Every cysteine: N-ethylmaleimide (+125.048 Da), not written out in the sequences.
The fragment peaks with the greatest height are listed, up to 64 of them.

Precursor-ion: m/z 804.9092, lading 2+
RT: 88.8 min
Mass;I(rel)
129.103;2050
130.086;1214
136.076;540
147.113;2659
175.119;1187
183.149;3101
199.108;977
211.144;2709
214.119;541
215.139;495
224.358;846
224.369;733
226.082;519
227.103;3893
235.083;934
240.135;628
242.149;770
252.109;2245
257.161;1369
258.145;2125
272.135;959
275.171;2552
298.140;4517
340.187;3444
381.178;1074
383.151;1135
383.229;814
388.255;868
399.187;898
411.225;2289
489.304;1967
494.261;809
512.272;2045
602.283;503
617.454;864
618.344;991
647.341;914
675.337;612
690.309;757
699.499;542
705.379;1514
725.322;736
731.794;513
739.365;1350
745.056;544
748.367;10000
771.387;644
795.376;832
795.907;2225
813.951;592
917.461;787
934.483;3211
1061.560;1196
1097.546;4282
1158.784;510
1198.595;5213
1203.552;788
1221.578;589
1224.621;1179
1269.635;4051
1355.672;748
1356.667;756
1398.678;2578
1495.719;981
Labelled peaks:
ion	m/z
y13^2	748.37
y10	1198.60
PEA internal	298.14
y9	1097.55
y11	1269.64
PE internal	227.10
b3	340.19
y8	934.48
a2	183.15
b2	211.14
y1	147.11
y12	1398.68
y2	275.17
b4	411.23
parent-H2O^2	795.91
y2-NH3	258.15
y1-H2O	129.10
b5	512.27
y4	489.30
y6	705.38
y2-H2O	257.16
y13-H2O^2	739.37
y1-NH3	130.09
y5	618.34
y13	1495.72
PE-CO internal	199.11
a6	647.34
PEAT internal	399.19
y3	388.26
a4	383.23
b5-H2O	494.26
b11-H2O	1203.55
y8-NH3	917.46
IQ internal	242.15
PEATYQ internal	690.31
b6	675.34
imm. Y	136.08
TI internal	215.14
Plausible peptides:
  LPEATYQTSETIQK [0.99]
Modifications: none
Calculated monoisotopic mass: 1607.8043 Da
Precursor error: -0.3 ppm
Explained intensity: 79%
Order not shown by the fragments: Q7-T8

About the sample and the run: Sample source (organism): Drosophila melanogaster. The peptides result from digestion with trypsin. The fragmentation method was HCD, and the measurements were made on Q Exactive Plus.